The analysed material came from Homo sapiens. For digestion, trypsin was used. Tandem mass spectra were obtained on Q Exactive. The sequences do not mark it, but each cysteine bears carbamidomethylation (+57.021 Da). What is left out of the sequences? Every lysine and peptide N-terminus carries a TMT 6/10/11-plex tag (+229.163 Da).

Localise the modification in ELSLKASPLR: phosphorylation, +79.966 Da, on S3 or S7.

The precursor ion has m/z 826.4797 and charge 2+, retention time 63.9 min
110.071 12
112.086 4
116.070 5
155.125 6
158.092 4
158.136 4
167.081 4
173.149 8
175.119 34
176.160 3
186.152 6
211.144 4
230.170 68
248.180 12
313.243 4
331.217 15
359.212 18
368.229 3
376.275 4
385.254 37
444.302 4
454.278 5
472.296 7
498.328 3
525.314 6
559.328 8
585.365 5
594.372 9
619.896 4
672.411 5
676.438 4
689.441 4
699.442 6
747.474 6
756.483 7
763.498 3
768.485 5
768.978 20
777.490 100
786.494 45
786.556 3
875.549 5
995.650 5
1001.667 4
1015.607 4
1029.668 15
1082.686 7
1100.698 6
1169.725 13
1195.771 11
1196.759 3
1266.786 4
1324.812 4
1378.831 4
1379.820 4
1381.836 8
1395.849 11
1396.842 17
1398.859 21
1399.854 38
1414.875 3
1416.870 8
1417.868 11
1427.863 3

So it is S7: ELSLKAS[+79.9663]PLR. The signal assigned to b_3 at 559.328, b_5 at 1029.668 and b_6 at 1100.698 is compatible with S7 and not with S3.

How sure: 99%
Peak identities:
777.490 → precursor-H3PO4++
230.170 → cleaved tag
385.254 → y_3
175.119 → y_1
359.212 → b_1
331.217 → a_1
1029.668 → b_5
1169.725 → b_7-H3PO4
1195.771 → y_9-H3PO4
559.328 → b_3
472.296 → b_2
1082.686 → b_6-H2O
1100.698 → b_6
525.314 → y_5-H3PO4
672.411 → b_4
995.650 → y_7-H3PO4
585.365 → b_7-H3PO4++
112.086 → Imm-R-NH3
1001.667 → a_5
158.092 → y_1-NH3
1266.786 → b_8-H3PO4
444.302 → a_2
211.144 → internal PL
368.229 → y_3-NH3
498.328 → y_7-H3PO4++